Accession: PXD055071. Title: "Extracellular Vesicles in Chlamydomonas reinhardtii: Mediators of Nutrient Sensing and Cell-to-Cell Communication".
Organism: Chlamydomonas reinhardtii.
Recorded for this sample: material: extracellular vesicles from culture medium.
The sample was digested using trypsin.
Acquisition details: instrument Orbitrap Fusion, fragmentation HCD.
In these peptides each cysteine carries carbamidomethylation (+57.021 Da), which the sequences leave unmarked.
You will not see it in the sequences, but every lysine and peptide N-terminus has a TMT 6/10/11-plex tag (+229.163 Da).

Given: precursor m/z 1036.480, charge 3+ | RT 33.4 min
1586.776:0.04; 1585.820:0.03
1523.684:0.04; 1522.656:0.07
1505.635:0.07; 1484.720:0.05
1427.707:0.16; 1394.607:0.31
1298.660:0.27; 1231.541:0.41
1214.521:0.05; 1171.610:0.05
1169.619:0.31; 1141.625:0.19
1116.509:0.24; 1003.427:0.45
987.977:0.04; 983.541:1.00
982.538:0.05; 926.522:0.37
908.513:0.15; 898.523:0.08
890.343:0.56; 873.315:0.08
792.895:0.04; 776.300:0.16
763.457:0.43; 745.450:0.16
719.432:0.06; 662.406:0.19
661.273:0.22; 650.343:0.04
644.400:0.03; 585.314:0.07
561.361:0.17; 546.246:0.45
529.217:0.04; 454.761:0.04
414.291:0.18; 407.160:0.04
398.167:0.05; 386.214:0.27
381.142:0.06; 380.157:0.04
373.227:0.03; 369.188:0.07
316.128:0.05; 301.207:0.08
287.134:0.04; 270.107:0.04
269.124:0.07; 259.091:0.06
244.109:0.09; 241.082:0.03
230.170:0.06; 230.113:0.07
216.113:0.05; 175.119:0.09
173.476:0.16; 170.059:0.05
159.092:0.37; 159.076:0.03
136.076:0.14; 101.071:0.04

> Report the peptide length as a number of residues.
It has 24 residues.

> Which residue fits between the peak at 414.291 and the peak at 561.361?
Here the gap is 147.070, a match for phenylalanine (F) with its residue mass of 147.068.

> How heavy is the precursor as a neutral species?
M = (m/z − 1.00728) × 3 = 3106.418 Da.

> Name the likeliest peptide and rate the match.
AIFTTYGWEEGTQYDLLNDDCPNR, probability 99%

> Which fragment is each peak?
983.541 -> b7, 890.343 -> y7, 546.246 -> y4, 1003.427 -> y8, 763.457 -> b5, 1231.541 -> y10, 926.522 -> b6, 159.092 -> immonium W, 1169.619 -> b8, 1394.607 -> y11, 386.214 -> y3, 1298.660 -> b9, 1116.509 -> y9, 661.273 -> y5, 1141.625 -> a8, 662.406 -> b4, 414.291 -> b2, 561.361 -> b3, 1427.707 -> b10, 776.300 -> y6, 745.450 -> b5-H2O, 908.513 -> b6-H2O, 136.076 -> immonium Y, 175.119 -> y1, 244.109 -> int. GW, 301.207 -> b1, 873.315 -> y7-NH3, 898.523 -> a6, 369.188 -> y3-NH3, 1505.635 -> y12-NH3, 230.113 -> int. TQ, 1522.656 -> y12, 269.124 -> int. GTQ-H2O, 259.091 -> int. EE, 230.170 -> cleaved tag, 316.128 -> int. WE, 1484.720 -> b11, 216.113 -> int. GW-CO, 1214.521 -> y10-NH3, 287.134 -> int. GTQ, 529.217 -> y4-NH3, 101.071 -> immonium Q, 159.076 -> int. GT, 241.082 -> int. EE-H2O, 644.400 -> b4-H2O

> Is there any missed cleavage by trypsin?
Zero.

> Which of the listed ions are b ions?
b1, b2, b3, b4, b5, b6, b7, b8, b9, b10 and b11.

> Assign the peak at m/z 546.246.
At m/z 546.246: y4, corresponding to the last 4 residues (CPNR), charge 1+.